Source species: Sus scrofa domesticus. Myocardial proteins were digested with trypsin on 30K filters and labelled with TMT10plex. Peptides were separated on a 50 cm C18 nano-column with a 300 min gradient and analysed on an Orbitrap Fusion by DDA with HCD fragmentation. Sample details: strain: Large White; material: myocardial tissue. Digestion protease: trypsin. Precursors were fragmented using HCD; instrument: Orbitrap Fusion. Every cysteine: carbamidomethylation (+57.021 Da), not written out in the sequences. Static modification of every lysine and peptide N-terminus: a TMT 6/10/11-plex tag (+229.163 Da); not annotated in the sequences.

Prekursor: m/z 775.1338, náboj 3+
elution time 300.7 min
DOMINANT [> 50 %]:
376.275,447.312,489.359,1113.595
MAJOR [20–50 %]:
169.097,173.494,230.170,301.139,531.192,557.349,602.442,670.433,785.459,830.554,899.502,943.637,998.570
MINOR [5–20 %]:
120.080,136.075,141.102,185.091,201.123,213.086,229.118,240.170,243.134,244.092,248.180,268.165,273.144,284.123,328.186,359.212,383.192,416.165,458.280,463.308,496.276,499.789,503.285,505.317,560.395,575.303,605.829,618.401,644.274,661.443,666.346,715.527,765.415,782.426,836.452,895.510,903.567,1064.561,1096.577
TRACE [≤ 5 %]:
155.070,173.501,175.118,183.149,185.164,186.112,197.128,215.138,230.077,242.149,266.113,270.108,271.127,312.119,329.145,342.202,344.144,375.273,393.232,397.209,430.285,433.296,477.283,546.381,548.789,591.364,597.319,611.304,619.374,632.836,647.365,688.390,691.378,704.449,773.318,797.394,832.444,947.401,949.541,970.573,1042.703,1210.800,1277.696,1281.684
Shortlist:
  EVVLDNVDPAVLDLIIK - very high, 99%
Precursor mass error: -0.9 ppm; Backbone bonds with an ion: 15 of 16; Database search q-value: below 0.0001; Measured neutral mass: 2322.380 Da; Order not shown by the fragments: P9-A10
Marked peaks:
141.102 internal PA-CO
169.097 internal PA
185.091 internal DP-CO
201.123 internal LD-CO
213.086 internal DP
229.118 internal LD
230.077 internal DN
230.170 whole tag
268.165 internal PAV
284.123 internal DPA
328.186 internal VLD
329.145 internal DNV
342.202 internal LDL
359.212 b1
376.275 y1
383.192 internal VDPA
430.285 a2
458.280 b2
489.359 y2
496.276 internal PAVLD
557.349 b3
602.442 y3
670.433 b4
715.527 y4
785.459 b5
830.554 y5
899.502 b6
943.637 y6
970.573 a7
998.570 b7
1042.703 y7
1096.577 b8-NH3
1113.595 b8
1210.800 y9
1281.684 b10